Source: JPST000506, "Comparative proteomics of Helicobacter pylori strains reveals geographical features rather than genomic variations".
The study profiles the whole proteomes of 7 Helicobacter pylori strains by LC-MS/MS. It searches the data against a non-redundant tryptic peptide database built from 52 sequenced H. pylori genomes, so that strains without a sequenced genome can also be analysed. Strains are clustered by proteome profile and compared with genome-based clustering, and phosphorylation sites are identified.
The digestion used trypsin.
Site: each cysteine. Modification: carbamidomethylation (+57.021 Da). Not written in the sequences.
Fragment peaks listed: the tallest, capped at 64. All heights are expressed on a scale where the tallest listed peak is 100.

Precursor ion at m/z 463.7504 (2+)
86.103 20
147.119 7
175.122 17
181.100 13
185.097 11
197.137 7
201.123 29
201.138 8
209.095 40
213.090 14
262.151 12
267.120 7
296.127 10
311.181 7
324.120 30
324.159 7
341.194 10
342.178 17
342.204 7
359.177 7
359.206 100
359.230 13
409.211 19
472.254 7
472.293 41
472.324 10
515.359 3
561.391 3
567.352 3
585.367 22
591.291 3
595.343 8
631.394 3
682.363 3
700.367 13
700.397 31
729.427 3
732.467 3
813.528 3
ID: EPDILPSR, 0.99
Modifications: none | Formula: C40H67N11O14 | Precursor mass error: -0.7 ppm | Backbone bonds with an ion: 5 of 7 | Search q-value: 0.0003 | Protein's organism: Helicobacter pylori | Neutral mass: 925.486 Da | Order not fixed by the main ion series: E1-P2, S7-R8
Annotated peaks: 262.151 [y2]; 359.206 [y3]; 472.293 [y4]; 585.367 [y5]; 700.397 [y6]; 341.194 [y3-H2O]; 342.178 [y3-NH3]; 567.352 [y5-H2O]; 209.095 [b2-H2O]; 324.120 [b3-H2O]; 342.204 [internal DIL]